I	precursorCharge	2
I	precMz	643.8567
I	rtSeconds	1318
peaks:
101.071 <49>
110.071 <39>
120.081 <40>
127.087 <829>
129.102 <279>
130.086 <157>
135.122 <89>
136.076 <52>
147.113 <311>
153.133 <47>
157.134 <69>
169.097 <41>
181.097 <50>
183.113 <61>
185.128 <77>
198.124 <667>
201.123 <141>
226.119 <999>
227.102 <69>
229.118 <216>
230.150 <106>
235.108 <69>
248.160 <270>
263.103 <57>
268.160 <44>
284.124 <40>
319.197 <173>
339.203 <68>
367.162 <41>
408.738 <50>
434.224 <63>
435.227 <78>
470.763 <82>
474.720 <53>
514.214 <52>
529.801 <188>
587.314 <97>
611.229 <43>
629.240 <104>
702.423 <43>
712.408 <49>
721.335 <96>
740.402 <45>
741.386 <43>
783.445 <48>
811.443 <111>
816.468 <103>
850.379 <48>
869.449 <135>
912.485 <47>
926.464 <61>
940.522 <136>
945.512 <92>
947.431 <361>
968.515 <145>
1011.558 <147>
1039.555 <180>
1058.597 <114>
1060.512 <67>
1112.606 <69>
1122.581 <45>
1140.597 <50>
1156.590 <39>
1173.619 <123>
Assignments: 147.113 is y(1); 248.160 is y(2); 319.197 is y(3); 702.423 is y(6); 816.468 is y(7); 408.738 is y(7)^2; 945.512 is y(8); 1058.597 is y(9); 529.801 is y(9)^2; 1173.619 is y(10); 587.314 is y(10)^2; 229.118 is b(2); 741.386 is b(6); 869.449 is b(7); 435.227 is b(7)^2; 968.515 is b(8); 1039.555 is b(9); 1140.597 is b(10); 129.102 is y(1)-18; 130.086 is y(1)-17; 230.150 is y(2)-18; 1156.590 is y(10)-17; 1122.581 is b(10)-18; 201.123 is a(2); 940.522 is a(8); 1011.558 is a(9); 1112.606 is a(10); 101.071 is imm Q
Peptide: IDLENRQVATK (confidence 0.99)
Modifications: none
Monoisotopic mass: 1285.6990 Da
Precursor mass error: -0.1 ppm
Share of listed intensity explained: 43%
Bond coverage: 10 of 10
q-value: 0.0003
Source protein: Ras-related protein Rab-7a (Rab7a, P51150)
Location: 127-137
Species: Mus musculus
Neutral mass: 1285.699 Da
Stretches of unproven order: none

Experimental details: Species of origin: Mus musculus. The study measures protein turnover and expression of intestinal epithelial cell proteins in mice by in vivo stable isotope labelling over time. Five intestinal segments are compared, and germ-free mice are compared with conventionally raised mice. Sample conditions: treatment: germ-free. Enzymatic digestion was performed using trypsin. Fragmentation type: HCD.